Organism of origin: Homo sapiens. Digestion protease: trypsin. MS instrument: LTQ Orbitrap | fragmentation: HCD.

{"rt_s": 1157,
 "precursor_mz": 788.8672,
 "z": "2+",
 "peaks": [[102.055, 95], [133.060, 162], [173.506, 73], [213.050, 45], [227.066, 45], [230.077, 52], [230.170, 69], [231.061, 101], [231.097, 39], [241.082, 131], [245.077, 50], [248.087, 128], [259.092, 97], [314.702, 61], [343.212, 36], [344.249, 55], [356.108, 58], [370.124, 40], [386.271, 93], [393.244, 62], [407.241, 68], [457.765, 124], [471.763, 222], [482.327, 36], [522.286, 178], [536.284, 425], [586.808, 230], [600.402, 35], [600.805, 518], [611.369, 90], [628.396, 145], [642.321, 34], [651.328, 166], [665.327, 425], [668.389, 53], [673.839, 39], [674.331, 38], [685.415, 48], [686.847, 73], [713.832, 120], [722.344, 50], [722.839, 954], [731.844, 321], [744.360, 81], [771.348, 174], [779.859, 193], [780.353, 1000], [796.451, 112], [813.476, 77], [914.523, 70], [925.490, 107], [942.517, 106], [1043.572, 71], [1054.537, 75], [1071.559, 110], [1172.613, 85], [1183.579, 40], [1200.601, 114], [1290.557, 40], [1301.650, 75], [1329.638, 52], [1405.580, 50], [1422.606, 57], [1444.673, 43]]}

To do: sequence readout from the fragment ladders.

Precursor m/z = 788.8672, charge = 2+, neutral mass = 1575.720 Da.

b ladder, starting at 1.007 for a proton, read from the N-terminus:
b1 386.271: +385.264 = R with the terminal +229.16
b3 628.396: +242.125 = a gap, perhaps E + L/I
b4 685.415: +57.019 = G
b5 813.476: +128.061 = Q
b6 942.517: +129.041 = E
b7 1071.559: +129.042 = E
b8 1200.601: +129.042 = E
b9 1329.638: +129.037 = E
b10 1444.673: +115.035 = D
From the last b ion to the whole peptide (MH+ - H2O): 114.04 = N

Partial sequence: [TMT6plex]-R[gap 242.125]GQEEEEDN.

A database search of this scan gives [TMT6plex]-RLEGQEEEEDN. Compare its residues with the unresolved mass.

242.125 Da is LE, whose residues add up to 242.127.
Whole peptide: calculated 1575.722 Da, measured 1575.720.

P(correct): 99%
Fragment ions:
ion	m/z
y1	133.060
y2	248.087
b1	386.271
b3	628.396
b4	685.415
b5	813.476
b5²⁺	407.241
b6	942.517
b6²⁺	471.763
b7	1071.559
b7²⁺	536.284
b8	1200.601
b8²⁺	600.805
b9	1329.638
b9²⁺	665.327
b10	1444.673
b10²⁺	722.839
y2-H2O	230.077
y2-NH3	231.061
b2-NH3	482.327
b3-NH3	611.369
b4-NH3	668.389
b5-NH3	796.451
b6-NH3	925.490
b7-NH3	1054.537
b8-NH3	1183.579
b10-H2O²⁺	713.832
a3	600.402
a6	914.523
a7	1043.572
a8	1172.613
a9	1301.650
prec-H2O²⁺	779.859
prec-NH3²⁺	780.353
internal-ED-H2O	227.066
internal-EE-CO	231.097
internal-EE-H2O	241.082
internal-ED	245.077
internal-EE	259.092
immonium E	102.055
intact tag	230.170